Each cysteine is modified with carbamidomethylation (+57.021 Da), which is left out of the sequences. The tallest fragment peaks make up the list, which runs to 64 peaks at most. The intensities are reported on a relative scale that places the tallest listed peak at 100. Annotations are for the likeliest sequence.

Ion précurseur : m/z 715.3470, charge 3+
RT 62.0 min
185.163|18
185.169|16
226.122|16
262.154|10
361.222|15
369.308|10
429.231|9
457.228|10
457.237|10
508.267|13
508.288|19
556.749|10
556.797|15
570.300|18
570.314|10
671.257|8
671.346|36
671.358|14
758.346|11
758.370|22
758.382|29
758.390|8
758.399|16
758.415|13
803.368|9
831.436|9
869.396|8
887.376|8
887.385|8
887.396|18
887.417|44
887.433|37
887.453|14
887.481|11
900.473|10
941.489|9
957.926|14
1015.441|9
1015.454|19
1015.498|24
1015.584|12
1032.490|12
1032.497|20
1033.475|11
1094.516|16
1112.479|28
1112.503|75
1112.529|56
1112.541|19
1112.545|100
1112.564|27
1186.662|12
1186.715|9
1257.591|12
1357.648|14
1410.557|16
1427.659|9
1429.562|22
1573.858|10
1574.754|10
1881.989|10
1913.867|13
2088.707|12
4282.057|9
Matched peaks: 262.154 -> y(2); 361.222 -> y(3); 508.288 -> y(4); 671.346 -> y(5); 758.382 -> y(6); 887.433 -> y(7); 1015.498 -> y(8); 1112.541 -> y(9); 1427.659 -> y(12); 1574.754 -> y(13); 457.228 -> b(4); 570.314 -> b(5); 831.436 -> b(7); 1032.497 -> b(9); 1257.591 -> b(11); 1094.516 -> y(9)-H2O; 1913.867 -> y(16)-H2O; 957.926 -> y(16)-NH3 2+; 1015.454 -> b(9)-NH3; 1112.529 -> b(10)-NH3; 185.163 -> a(2)
Assignment: LVDEIFNSNPQESYFVSR
Estimated confidence: confident, 99%
Molecular formula: C96H142N24O32; Precursor error: -1.4 ppm; Share of listed intensity explained: 35%; Bonds covered: 12 of 17; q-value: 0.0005; From protein: Vicilin GC72-A (LOC107929052, A0A1U8LMX7); Protein positions: 566-583; Protein's organism: Gossypium hirsutum; Measured neutral mass: 2143.019 Da

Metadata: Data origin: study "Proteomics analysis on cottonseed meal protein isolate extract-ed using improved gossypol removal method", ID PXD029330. The analysed material came from Gossypium hirsutum. Recorded for this sample: material: cottonseed meal protein isolate; treatment: gossypol removal (phosphoric acid in ethanol). Digestion protease: trypsin. MS instrument: TripleTOF 6600.